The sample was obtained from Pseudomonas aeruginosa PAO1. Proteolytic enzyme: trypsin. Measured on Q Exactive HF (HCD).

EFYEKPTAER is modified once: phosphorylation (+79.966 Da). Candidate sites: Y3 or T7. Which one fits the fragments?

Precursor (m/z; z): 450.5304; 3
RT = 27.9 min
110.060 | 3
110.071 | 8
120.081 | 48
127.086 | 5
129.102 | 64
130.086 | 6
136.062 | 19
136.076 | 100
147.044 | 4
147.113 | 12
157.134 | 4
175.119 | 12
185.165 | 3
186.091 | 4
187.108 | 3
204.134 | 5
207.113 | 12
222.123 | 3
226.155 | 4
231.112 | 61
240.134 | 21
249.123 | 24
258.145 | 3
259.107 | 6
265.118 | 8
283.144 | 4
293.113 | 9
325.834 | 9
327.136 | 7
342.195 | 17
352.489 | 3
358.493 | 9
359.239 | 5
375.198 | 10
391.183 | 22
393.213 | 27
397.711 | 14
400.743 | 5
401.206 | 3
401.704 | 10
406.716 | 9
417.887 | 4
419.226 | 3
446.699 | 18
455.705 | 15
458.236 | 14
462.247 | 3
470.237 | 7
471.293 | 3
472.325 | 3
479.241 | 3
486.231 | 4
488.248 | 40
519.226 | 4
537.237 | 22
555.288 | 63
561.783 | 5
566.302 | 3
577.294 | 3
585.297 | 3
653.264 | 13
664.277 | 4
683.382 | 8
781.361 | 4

The site is T7, and the peptide is written EFYEKPT[+79.9663]AER. For y6 2+ at 391.183, y7 2+ at 455.705 and y5 at 653.264, T7 gives a match and placement on Y3 gives none.

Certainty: 0.99
Peak identities:
136.076,imm(Y)
555.288,y5-H3PO4
120.081,imm(F)
488.248,y8-H3PO4 2+
249.123,a2
537.237,y8 2+
391.183,y6 2+
240.134,int. EK-H2O
446.699,y7-H2O 2+
342.195,y6-H3PO4 2+
455.705,y7 2+
458.236,y4-H3PO4
653.264,y5
175.119,y1
375.198,y3
406.716,y7-H3PO4 2+
358.493,y8 3+
293.113,int. YE
265.118,int. YE-CO
683.382,y6-H3PO4
327.136,y5 2+
259.107,b2-H2O
561.783,y9-H3PO4 2+
781.361,y6
226.155,int. KP
258.145,int. EK